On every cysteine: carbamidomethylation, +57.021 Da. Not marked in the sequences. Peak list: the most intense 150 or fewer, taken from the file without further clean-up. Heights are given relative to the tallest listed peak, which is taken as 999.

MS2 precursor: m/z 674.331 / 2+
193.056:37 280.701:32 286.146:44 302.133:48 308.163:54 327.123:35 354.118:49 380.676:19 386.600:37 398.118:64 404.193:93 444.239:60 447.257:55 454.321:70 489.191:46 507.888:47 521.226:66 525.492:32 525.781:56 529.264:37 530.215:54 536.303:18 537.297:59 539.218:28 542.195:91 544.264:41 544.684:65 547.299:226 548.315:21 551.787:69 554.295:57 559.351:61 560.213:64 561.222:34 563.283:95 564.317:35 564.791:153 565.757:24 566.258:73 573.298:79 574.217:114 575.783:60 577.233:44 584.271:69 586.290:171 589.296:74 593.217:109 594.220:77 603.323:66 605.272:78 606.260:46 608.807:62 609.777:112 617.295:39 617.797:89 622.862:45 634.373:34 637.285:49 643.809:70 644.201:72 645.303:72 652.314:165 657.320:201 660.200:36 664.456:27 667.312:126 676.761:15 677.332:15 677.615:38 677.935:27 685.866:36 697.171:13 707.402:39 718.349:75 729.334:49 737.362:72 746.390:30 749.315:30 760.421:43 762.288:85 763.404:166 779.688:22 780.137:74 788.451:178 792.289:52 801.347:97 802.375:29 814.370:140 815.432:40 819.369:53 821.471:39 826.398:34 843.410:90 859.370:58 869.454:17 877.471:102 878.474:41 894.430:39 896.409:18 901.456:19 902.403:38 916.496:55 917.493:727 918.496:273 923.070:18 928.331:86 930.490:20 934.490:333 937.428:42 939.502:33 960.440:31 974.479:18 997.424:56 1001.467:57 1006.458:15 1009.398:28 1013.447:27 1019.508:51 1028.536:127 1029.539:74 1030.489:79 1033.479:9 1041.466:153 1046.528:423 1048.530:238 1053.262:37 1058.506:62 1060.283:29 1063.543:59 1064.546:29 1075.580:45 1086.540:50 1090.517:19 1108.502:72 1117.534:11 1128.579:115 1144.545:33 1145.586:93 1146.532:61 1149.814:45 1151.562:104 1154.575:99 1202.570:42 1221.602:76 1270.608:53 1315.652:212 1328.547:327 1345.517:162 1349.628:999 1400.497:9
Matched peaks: [(302.133, "b3"), (542.195, "b5-H2O"), (547.299, "y5"), (560.213, "b5"), (564.791, "y10-NH3^2"), (573.298, "y10^2"), (788.451, "y7"), (801.347, "b7"), (902.403, "b8"), (917.493, "y8"), (918.496, "y8 isotope"), (1013.447, "b9-H2O"), (1028.536, "y9-H2O"), (1029.539, "y9-H2O isotope"), (1046.528, "y9"), (1128.579, "y10-NH3"), (1144.545, "b10"), (1145.586, "y10")]
Sequence: SDVEELQTELGK
Assignment confidence: 99%
Mods: none
Share of listed intensity explained: 24%
Bonds covered: 7 of 11
From protein: ARM repeat-containing protein (PDIGIT_LOCUS13183, A0A9W4US80)
Position in protein: 612-623

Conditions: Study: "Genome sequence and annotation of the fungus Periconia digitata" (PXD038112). Source species: Periconia digitata. Conditions of this sample: strain: Y3 (CNCM I-4278); material: mycelium. Cleaved with trypsin. The measurements were made on timsTOF Pro.